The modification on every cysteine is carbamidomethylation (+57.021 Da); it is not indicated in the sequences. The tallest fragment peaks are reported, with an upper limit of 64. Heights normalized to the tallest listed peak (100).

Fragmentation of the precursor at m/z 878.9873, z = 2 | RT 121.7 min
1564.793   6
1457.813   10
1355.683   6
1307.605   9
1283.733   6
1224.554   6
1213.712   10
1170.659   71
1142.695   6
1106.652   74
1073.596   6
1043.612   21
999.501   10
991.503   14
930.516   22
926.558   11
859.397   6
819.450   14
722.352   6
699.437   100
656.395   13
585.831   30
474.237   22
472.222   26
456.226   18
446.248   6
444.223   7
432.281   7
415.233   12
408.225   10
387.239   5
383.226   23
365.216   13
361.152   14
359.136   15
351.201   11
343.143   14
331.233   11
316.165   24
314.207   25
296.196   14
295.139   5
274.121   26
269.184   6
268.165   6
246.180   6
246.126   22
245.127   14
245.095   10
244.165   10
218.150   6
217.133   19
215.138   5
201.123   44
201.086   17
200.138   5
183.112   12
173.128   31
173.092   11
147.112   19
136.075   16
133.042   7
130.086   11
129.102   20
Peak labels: y1 +K (147.112), y2 +A (218.150), y3 +I (331.233), y4 +T (432.281), y7 +PGI (699.437), y9 +NL (926.558), y10 +M[+15.9949] (1073.596), y11 +P (1170.659), y11++ (585.831), y12 +L (1283.733), b2 +SL (201.123), b3 +I (314.207), b4 +C (474.237), y1-H2O (129.102), y1-NH3 (130.086), y2-H2O (200.138), y11-CH4SO (1106.652), b2-H2O (183.112), b3-H2O (296.196), b4-H2O (456.226), a2 (173.128), internal IT (215.138), internal PM[+15.9949] (245.095), internal IC-CO (246.126), internal LPG (268.165), internal IC (274.121), internal PM[+15.9949]N (359.136), internal LPM[+15.9949]N (472.222), immonium C(cam) (133.042)
Best hit: SLICLPM[+15.9949]NLPGITIAK
P(correct): 0.99
PTMs: oxidation on M7
Elemental formula: C78H137N19O22S2
Theoretical neutral mass: 1755.9627 Da
Error: -1.5 ppm
Bonds covered: 11 of 15
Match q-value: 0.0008
From protein: AtuD (MEDL_7309, A0A8S3Q7W6)
Species: Mytilus edulis
Neutral mass: 1755.960 Da

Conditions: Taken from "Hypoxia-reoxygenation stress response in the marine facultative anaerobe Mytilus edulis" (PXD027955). The biological source of the sample is Mytilus edulis. Recorded for this sample: material: digestive gland mitochondria; extract: phosphoprotein enrichment; treatment: hypoxia-reoxygenation (10 min anoxia, 15 min reoxygenation). Digest: trypsin. Instrument: Q Exactive.